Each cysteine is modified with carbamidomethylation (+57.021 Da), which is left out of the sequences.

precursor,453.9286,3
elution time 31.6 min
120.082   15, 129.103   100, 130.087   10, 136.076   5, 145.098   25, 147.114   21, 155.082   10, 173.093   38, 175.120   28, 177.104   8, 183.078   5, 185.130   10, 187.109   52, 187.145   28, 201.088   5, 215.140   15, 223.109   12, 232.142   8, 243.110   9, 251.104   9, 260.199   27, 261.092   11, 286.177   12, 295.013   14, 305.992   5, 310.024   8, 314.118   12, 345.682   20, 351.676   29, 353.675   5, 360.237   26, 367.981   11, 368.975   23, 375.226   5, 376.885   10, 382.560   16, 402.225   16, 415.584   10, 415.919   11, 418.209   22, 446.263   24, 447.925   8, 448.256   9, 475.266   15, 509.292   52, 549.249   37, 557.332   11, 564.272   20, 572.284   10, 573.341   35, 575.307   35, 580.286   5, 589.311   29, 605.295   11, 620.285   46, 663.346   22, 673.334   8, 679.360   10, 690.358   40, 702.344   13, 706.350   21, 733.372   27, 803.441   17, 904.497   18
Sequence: VN[+0.9840]KITITNDKGR
ID confidence: near certain
Lower-ranked matches: nothing close
Mods: deamidation on N2
Molecular formula: C57H102N18O20
Calculated monoisotopic mass: 1358.7518 Da
Protein match: Heat shock 70 kDa protein 1-like (HSPA1L, P34931)
Position in protein: 500-511
Measured neutral mass: 1358.764 Da
Peak identities:
m/z 175.120: y1+
m/z 187.109: a2+
m/z 232.142: y2+
m/z 345.682: y6++
m/z 360.237: y3+
m/z 382.560: y10+++
m/z 402.225: y7++
m/z 447.925: prec-H2O+++
m/z 448.256: prec-NH3+++
m/z 475.266: y4+
m/z 509.292: y9++
m/z 557.332: b5+
m/z 572.284: y5-NH3+
m/z 573.341: y10++
m/z 589.311: y5+
m/z 673.334: y6-NH3+
m/z 690.358: y6+
m/z 803.441: y7+
m/z 904.497: y8+

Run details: The analysed material came from Homo sapiens. Protease for the digest: trypsin. Fragmented using HCD.